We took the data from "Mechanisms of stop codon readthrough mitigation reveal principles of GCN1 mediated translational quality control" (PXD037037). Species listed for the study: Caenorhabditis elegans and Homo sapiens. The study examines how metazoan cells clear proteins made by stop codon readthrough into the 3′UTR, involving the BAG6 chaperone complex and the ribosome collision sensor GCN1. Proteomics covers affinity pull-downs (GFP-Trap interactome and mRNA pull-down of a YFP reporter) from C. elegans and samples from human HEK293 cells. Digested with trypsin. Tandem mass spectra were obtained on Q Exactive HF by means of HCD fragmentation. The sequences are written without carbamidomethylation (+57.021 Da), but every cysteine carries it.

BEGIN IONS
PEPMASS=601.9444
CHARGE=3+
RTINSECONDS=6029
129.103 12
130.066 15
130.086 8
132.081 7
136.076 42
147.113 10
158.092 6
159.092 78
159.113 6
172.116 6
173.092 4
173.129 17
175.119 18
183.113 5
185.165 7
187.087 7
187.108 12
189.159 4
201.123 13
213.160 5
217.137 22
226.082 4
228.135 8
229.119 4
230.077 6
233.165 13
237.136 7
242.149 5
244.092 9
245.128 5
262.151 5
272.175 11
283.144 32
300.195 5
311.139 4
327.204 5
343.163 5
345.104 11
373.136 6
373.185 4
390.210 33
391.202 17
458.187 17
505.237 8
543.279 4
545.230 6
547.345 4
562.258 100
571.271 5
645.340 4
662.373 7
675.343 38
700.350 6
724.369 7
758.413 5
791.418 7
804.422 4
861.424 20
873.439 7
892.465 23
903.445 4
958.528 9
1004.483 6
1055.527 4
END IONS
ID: INDDINEEWIGDQSR
Assignment confidence: secure, 99%
Runners-up: nothing close
Modifications: none | Chemical formula: C75H114N22O30 | Theoretical neutral mass: 1802.8071 Da | Matched intensity: 52% | Protein's organism: Caenorhabditis elegans | Neutral mass: 1802.811 Da | Residues the ladder does not order: I1-N2, N6-E8
Matched peaks:
ion	m/z
y1-NH3	158.092
imm. W	159.092
y1	175.119
internal DI-CO	201.123
internal NE-H2O	226.082
b2	228.135
internal DI	229.119
internal ND	230.077
internal NE	244.092
y2-NH3	245.128
y2	262.151
b3	343.163
internal NDD	345.104
internal NEE	373.136
y3-NH3	373.185
y3	390.210
b4	458.187
y4	505.237
a5	543.279
y5-NH3	545.230
y5	562.258
b5	571.271
y6	675.343
y7	861.424